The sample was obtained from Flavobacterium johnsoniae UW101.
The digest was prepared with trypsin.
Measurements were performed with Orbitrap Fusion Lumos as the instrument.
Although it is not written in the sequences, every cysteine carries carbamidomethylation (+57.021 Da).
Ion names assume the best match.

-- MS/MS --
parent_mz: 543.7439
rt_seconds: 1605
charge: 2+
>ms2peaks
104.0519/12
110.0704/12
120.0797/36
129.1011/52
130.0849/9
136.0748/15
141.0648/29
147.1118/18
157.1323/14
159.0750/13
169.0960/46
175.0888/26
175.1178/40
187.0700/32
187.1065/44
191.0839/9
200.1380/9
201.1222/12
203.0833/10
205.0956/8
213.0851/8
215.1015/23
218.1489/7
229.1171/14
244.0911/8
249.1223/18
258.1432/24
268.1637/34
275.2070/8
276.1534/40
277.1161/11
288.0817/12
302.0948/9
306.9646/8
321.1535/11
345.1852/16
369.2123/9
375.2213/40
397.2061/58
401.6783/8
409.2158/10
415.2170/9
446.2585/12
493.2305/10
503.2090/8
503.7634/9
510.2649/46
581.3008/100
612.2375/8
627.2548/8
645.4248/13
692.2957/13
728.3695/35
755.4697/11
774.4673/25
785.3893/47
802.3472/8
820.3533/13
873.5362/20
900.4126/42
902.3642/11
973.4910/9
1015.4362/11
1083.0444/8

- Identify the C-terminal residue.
  R = arginine.

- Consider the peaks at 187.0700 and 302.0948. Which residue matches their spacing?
  Between the peaks lies a gap of 115.0248, matching aspartate (D), for which the residue mass is 115.0269.

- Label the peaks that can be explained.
  y1 +R: 175.12
y3 +AY: 409.22
y4 +T: 510.26
y5 +A: 581.30
y6 +F: 728.37
y7 +G: 785.39
y8 +D: 900.41
y9 +D: 1015.44
b2 +AD: 187.07
b3 +D: 302.09
y2-17: 321.15
y4-17: 493.23
a2: 159.08
internal-DDG: 288.08
F immonium: 120.08
Y immonium: 136.07

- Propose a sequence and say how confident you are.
  #1 ADDGFATAYR (very strong, 99%)

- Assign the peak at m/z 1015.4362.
  m/z 1015.4362 represents y9, namely the last 9 residues (DDGFATAYR), charge 1+.